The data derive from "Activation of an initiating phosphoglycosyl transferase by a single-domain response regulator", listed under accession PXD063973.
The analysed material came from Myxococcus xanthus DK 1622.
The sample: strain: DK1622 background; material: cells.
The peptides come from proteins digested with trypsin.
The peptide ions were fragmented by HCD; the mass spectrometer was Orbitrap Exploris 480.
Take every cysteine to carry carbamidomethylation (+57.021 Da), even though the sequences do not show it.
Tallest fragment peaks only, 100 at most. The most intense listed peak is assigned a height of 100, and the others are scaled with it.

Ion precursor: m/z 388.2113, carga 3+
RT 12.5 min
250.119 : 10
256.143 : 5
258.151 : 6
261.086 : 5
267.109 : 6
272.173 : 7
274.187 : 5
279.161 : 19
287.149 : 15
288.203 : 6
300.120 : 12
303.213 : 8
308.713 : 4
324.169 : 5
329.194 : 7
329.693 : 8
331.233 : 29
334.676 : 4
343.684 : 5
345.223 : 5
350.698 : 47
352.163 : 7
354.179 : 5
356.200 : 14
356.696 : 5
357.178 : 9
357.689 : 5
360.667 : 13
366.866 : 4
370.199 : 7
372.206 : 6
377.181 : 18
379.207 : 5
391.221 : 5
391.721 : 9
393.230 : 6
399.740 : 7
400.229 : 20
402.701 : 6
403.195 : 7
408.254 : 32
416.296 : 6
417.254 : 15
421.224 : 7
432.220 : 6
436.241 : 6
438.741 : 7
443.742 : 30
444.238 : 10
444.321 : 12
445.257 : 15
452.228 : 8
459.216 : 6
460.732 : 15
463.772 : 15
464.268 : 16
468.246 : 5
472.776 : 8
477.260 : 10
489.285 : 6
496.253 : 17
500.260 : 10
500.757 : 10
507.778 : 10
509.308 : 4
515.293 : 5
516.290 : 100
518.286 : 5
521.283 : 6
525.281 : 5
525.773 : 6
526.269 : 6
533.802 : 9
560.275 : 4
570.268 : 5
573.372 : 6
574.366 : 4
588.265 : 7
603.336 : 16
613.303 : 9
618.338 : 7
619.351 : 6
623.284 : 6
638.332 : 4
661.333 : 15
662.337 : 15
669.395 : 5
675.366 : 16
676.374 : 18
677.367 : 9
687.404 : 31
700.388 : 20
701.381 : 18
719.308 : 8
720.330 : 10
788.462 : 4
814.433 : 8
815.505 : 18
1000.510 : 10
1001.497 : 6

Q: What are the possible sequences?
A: MSEKNELLAK (confident)

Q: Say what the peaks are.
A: 331.233: y3, 444.321: y4, 573.372: y5, 687.404: y6, 815.505: y7, 408.254: y7 2+, 472.776: y8 2+, 516.290: y9 2+, 719.308: b6, 669.395: y6-H2O, 399.740: y7-NH3 2+, 463.772: y8-H2O 2+, 464.268: y8-NH3 2+, 507.778: y9-NH3 2+, 357.178: int NEL

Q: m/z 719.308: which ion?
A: mz=719.308; ion=b6; description=the first 6 residues (MSEKNE), charge 1+

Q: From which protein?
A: Probable ATP-binding protein YbiT (MXAN_4586, Q1D3L9), residues 94 to 103.

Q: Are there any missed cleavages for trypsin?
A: The sequence shows 1: after K4.